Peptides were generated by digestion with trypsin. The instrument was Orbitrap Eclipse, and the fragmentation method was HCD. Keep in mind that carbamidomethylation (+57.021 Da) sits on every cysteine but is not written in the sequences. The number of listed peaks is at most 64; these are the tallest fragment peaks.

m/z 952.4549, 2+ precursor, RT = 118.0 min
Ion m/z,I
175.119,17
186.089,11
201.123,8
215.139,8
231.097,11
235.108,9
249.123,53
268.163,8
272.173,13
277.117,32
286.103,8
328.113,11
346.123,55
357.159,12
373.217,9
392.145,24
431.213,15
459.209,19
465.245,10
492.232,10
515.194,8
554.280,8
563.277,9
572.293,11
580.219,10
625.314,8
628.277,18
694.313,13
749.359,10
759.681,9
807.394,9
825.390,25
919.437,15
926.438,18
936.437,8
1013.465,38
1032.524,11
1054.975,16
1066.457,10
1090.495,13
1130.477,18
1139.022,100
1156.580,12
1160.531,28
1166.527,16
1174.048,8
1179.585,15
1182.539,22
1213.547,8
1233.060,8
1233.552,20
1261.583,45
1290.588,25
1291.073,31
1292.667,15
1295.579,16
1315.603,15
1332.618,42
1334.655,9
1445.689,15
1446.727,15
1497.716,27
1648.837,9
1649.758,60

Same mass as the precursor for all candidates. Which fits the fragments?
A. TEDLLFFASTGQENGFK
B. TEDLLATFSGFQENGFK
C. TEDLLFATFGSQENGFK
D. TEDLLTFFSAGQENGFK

Option B: TEDLLATFSGFQENGFK. Matched ions (b and y): 7 for A, 11 for B, 8 for C and 7 for D.

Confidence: secure, 99%
Assigned peaks:
b3	346.123
y11	1261.583
y12	1332.618
y9	1013.465
y10	1160.531
b4	459.209
y8	926.438
a4	431.213
y13	1445.689
y12-NH3	1315.603
b5	572.293
b2	231.097
b3-H2O	328.113
y4	465.245
b5-H2O	554.280
b6-H2O	625.314
Likely co-fragmented peptide: ANAPCVIFIDELDSVGGK (2+, m/z 952.97): b2 186.089, y9 919.437, y10 1032.524, y11 1179.585, y12 1292.667